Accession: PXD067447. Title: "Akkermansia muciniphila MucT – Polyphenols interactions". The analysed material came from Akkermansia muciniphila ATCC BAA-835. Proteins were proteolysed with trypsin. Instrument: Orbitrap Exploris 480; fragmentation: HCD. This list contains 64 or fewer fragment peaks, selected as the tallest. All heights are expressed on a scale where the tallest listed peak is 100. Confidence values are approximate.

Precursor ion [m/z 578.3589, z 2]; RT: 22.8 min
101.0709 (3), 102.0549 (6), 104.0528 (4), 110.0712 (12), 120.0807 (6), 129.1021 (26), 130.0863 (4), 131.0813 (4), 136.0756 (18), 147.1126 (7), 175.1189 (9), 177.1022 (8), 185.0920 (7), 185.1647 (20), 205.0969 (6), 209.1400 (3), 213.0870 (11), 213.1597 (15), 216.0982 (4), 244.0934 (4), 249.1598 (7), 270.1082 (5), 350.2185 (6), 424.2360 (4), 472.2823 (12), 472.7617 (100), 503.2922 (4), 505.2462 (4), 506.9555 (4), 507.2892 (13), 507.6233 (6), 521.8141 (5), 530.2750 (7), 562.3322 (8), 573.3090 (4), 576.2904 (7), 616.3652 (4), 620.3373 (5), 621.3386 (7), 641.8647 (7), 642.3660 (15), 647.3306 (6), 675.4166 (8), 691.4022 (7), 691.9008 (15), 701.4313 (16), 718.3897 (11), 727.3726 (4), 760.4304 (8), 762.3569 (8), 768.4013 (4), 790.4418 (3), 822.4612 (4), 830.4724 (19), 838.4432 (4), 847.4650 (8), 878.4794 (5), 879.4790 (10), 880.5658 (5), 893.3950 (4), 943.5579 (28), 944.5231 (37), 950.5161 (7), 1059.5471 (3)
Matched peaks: 175.1189 (y1 +R); 701.4313 (y6); 830.4724 (y7 +E); 943.5579 (y8 +I); 472.2823 (y8++); 521.8141 (y9++ +V); 213.1597 (b2 +IV); 185.1647 (a2); 102.0549 (immonium E)
Candidate sequences:
1. IVIEGVEKLR: 0.99
Modifications: none; Molecular formula: C52H94N14O15; Theoretical neutral mass: 1154.7023 Da; Precursor error: +0.8 ppm; Share of listed intensity explained: 20%; Backbone bonds with an ion: 5 of 9; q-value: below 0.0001; Species: Akkermansia muciniphila; Neutral mass: 1154.703 Da; Order not fixed by the main ion series: G5-L9
Likely co-fragmented peptide: SAQKVQAEMDAAMQAR, charge 3, m/z 578.95; its peaks: 576.2904 (y5); 647.3306 (y6); 762.3569 (y7); 893.3950 (y8)